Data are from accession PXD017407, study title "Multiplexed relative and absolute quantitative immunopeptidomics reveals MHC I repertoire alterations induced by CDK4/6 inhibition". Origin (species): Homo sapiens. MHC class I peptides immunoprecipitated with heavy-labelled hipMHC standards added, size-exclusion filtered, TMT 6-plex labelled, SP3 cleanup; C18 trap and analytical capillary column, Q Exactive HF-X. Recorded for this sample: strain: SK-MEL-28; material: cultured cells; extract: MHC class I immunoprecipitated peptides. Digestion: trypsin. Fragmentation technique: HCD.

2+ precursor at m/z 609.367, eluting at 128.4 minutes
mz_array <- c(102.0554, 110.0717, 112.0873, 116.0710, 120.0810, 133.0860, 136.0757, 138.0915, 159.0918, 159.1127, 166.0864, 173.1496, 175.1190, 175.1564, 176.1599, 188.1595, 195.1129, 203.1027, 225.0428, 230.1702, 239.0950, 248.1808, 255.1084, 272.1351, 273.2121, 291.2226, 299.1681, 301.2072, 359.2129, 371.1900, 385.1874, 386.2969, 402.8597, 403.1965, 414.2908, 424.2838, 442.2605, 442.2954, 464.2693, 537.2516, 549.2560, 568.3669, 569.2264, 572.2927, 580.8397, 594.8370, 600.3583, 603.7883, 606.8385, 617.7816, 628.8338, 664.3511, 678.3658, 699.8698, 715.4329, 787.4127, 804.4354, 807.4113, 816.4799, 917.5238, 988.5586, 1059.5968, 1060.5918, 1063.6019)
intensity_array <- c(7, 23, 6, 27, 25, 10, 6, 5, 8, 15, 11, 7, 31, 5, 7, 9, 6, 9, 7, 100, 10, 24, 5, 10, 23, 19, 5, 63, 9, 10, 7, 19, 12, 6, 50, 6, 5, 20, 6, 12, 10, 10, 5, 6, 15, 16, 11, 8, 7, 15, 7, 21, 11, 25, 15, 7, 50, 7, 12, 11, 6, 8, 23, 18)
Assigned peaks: {"imm(R-NH3)": 112.0873, "imm(F)": 120.0810, "y1": 175.1190, "intact tag": 230.1702, "y2-NH3": 272.1351, "a1": 273.2121, "b1": 301.2072, "a2": 386.2969, "PGFT internal": 403.1965, "b2": 414.2908, "b4": 568.3669, "precursor-H2O++": 600.3583, "b5": 715.4329, "y7-NH3": 787.4127, "y7": 804.4354, "b6": 816.4799, "y8": 917.5238}
Best match: (+229.16)-AIPGFTINR 0.99
Elemental formula: C53[13C]4H93N14[15N]O14; Calculated mass: 1216.7131 Da; Matched intensity: 46%; Cleavages seen: 6 of 8; Source protein: Mitochondrial fission process protein 1 (MTFP1, Q9UDX5); Location: 94-102; Specificity: one end was not made by the enzyme; Stretches of unproven order: P3-G4, I7-N8